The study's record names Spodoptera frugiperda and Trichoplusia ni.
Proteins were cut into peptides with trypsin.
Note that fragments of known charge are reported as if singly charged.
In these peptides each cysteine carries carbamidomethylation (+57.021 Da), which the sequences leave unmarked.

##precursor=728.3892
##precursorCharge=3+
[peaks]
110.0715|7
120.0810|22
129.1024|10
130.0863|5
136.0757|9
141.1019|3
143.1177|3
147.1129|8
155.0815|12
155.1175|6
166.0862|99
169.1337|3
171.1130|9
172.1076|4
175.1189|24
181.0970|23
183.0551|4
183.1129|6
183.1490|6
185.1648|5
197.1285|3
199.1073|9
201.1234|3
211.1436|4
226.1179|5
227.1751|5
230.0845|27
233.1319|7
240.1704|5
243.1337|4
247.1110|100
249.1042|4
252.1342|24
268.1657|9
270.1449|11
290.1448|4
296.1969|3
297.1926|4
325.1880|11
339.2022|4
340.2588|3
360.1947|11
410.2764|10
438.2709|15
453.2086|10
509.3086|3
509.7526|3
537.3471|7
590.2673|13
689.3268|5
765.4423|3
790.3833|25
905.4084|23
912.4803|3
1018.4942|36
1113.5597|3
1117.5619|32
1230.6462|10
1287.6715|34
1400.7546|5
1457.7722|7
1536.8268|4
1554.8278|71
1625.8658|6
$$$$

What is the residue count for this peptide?
20 residues.

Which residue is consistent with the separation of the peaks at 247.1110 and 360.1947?
Gap: 113.0837 | Match: leucine or isoleucine (L/I) | Residue mass: 113.0841

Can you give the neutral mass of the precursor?
The value is 2182.146 Da, the product of (m/z − 1.00728) and 3.

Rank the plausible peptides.
VM(+15.99)IPTAPGLGLVLDTVHYDR [0.99]

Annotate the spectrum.
immonium H 110.07, immonium Y 136.08, internal GL-CO 143.12, internal PG 155.08, internal GL 171.11, y1 175.12, internal PT-H2O 181.10, b2-CH4SO 183.11, internal IP-CO 183.15, internal PT 199.11, internal TV 201.12, internal IP 211.14, internal APG 226.12, b2 247.11, internal PTA-H2O 252.13, internal PGL 268.17, internal PTA 270.14, y2 290.14, b3-CH4SO 296.20, internal PGLG 325.19, internal APGL 339.20, b3 360.19, internal PGLGL 438.27, y3 453.21, y8^2 509.75, y4 590.27, y6 790.38, y7 905.41, y17^2 912.48, y8 1018.49, y9 1117.56, y10 1230.65, y11 1287.67, y12 1400.75, y13 1457.77, y14-H2O 1536.83, y14 1554.83, y15 1625.87

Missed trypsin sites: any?
There are none.

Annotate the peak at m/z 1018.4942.
The signal at m/z 1018.4942 corresponds to y8, namely the last 8 residues (LDTVHYDR), charge 1+.

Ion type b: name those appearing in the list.
b2 and b3.